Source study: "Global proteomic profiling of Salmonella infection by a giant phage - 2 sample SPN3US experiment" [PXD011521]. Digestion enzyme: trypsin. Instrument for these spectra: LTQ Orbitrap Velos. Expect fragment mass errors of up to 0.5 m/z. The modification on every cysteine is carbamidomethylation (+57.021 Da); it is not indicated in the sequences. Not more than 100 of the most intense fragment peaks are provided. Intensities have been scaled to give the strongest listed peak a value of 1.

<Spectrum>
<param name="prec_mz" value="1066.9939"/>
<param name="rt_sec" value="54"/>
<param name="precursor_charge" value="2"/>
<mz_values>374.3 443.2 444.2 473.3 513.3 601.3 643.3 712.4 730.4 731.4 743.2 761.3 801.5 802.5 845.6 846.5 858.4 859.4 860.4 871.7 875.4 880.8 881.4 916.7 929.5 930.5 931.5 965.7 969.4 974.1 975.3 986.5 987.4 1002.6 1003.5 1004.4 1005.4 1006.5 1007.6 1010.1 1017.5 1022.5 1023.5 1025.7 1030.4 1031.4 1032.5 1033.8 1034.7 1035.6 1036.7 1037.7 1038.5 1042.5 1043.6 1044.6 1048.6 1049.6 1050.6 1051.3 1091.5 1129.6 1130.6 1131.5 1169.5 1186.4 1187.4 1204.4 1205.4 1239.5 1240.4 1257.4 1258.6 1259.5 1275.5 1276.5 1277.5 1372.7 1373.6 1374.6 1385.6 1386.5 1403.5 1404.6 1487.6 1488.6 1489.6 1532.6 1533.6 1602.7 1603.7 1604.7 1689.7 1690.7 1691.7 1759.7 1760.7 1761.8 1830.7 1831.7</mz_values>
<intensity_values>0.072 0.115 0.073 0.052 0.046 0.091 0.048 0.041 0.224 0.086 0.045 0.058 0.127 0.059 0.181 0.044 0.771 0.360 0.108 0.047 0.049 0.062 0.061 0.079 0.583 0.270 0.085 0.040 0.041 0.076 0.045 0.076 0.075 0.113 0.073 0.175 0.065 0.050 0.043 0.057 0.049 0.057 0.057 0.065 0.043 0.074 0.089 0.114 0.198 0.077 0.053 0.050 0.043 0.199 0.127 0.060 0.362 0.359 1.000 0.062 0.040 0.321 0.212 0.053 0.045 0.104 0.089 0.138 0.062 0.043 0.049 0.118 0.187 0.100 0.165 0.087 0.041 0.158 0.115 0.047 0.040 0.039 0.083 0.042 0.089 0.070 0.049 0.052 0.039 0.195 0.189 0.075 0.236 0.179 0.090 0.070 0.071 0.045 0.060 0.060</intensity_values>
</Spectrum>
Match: VSDAASN[Deamidated]DNESLAGAEQVAGVK
ID confidence: 90%
Alternatives: VSDAASNDN[Deamidated]ESLAGAEQVAGVK (prob. 5%)
Same sequence; the site is what is uncertain.
Chemical formula: C86H141N25O38 | Calculated monoisotopic mass: 2131.9869 Da | Precursor mass error: -6.4 ppm | Cleavages seen: 17 of 21 | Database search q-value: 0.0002 | Order taken from the database: D3-A5, G20-K22
Peak assignments under the best match: [(858.4, "y9"), (929.5, "y10"), (859.4, "y9 isotope"), (1129.6, "y12"), (930.5, "y10 isotope"), (1689.7, "y17"), (730.4, "y7"), (1130.6, "y12 isotope"), (1042.5, "y11"), (1602.7, "y16"), (1603.7, "y16 isotope"), (1258.6, "y13"), (845.6, "y17++"), (1690.7, "y17 isotope"), (1004.4, "b10"), (1275.5, "b13"), (1372.7, "y14"), (1204.4, "b12"), (801.5, "y8"), (1043.6, "y11 isotope"), (1257.4, "b13-H2O"), (1373.6, "y14 isotope"), (1186.4, "b12-H2O"), (1259.5, "y13 isotope"), (601.3, "y6"), (1487.6, "y15"), (1276.5, "b13 isotope"), (731.4, "y7 isotope"), (1403.5, "b15"), (986.5, "b10-H2O"), (974.1, "y20++"), (444.2, "b5"), (374.3, "y4"), (1759.7, "b18"), (1488.6, "y15 isotope"), (1005.4, "b10 isotope"), (1205.4, "b12 isotope"), (1831.7, "b19 isotope"), (1830.7, "b19"), (802.5, "y8 isotope"), (761.3, "b8"), (473.3, "y5"), (1532.6, "b16"), (1017.5, "y21++"), (875.4, "b9"), (513.3, "b6-H2O"), (743.2, "b8-H2O"), (1404.6, "b15 isotope"), (712.4, "y7-H2O"), (1091.5, "b11"), (1385.6, "b15-H2O"), (1533.6, "b16 isotope")]